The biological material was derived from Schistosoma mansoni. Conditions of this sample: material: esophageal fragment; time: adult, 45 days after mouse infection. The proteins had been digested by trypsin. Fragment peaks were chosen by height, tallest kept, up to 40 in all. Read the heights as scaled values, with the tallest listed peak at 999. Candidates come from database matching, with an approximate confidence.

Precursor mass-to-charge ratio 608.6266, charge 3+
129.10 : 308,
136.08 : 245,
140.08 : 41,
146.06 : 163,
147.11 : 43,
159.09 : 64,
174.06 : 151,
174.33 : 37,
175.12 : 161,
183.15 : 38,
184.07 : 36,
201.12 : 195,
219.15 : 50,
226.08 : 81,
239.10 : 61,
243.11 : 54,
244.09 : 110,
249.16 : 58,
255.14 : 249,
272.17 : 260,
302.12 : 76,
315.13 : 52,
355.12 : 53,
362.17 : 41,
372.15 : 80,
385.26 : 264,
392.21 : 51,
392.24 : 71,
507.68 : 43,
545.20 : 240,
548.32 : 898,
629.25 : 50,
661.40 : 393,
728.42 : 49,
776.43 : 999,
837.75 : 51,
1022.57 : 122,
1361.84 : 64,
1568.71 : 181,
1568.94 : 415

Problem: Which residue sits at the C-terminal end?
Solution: R = arginine.

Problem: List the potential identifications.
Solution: (+42.01)-MQNEAGEFVDIYIPR
P(correct): 0.99

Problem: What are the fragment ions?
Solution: y6 at 776.43, y4 at 548.32, y5 at 661.40, y3 at 385.26, y2 at 272.17, y2-NH3 at 255.14, imm. Y at 136.08, b4 at 545.20, a1 at 146.06, y1 at 175.12, b1 at 174.06, y8 at 1022.57, int NE at 244.09, int NE-H2O at 226.08, int QNE at 372.15, b2 at 302.12, int QN at 243.11, int NEA at 315.13, int FVD at 362.17